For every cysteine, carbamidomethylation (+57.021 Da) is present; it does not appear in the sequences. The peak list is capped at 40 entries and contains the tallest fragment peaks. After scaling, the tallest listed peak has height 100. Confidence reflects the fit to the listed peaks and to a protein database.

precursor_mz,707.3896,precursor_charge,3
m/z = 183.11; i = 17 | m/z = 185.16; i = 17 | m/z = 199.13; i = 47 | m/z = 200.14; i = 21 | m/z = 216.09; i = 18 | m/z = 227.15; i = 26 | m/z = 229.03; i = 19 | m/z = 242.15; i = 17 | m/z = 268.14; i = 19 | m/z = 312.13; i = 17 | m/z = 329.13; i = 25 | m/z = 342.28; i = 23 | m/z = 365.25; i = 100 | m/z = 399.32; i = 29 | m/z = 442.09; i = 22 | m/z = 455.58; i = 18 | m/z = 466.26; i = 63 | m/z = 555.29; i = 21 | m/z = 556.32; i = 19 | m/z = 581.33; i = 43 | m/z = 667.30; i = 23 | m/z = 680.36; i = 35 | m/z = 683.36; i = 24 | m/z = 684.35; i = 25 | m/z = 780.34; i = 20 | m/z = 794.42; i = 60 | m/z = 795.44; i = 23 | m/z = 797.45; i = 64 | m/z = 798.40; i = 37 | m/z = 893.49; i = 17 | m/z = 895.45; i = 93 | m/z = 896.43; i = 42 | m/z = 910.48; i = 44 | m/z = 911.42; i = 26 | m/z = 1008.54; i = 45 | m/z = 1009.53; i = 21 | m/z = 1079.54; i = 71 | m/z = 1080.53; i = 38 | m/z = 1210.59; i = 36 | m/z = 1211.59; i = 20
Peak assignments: 365.25 y3; 895.45 y8; 1079.54 y10; 797.45 b7; 466.26 y4; 794.42 y7; 199.13 a2; 1008.54 y9; 910.48 b8; 581.33 y5; 896.43 y8 isotope; 1080.53 y10 isotope; 798.40 b7 isotope; 1210.59 y11; 680.36 y6; 399.32 b7^2+; 227.15 b2; 911.42 b8 isotope; 683.36 b6; 795.44 y7 isotope; 342.28 b6^2+; 1009.53 y9 isotope; 555.29 b5; 780.34 b7-NH3; 1211.59 y11 isotope; 268.14 y2; 893.49 b8-NH3; 183.11 y3^2+
Leading candidate: ILQEAQNLMALTNVDTPLK(+8.01) [high]
Modified residues: a heavy SILAC label on K19 | Monoisotopic mass: 2119.1438 Da | Matched intensity: 82% | Bond coverage: 14 of 18

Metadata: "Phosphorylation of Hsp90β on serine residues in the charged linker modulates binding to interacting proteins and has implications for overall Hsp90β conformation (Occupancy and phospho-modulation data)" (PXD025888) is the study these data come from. Organism of origin: Homo sapiens. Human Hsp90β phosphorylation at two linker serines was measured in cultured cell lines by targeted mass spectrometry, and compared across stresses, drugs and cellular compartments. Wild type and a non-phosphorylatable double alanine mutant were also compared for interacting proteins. Mass spectrometer used: Orbitrap Fusion. Fragment m/z values are accurate only to about 0.5.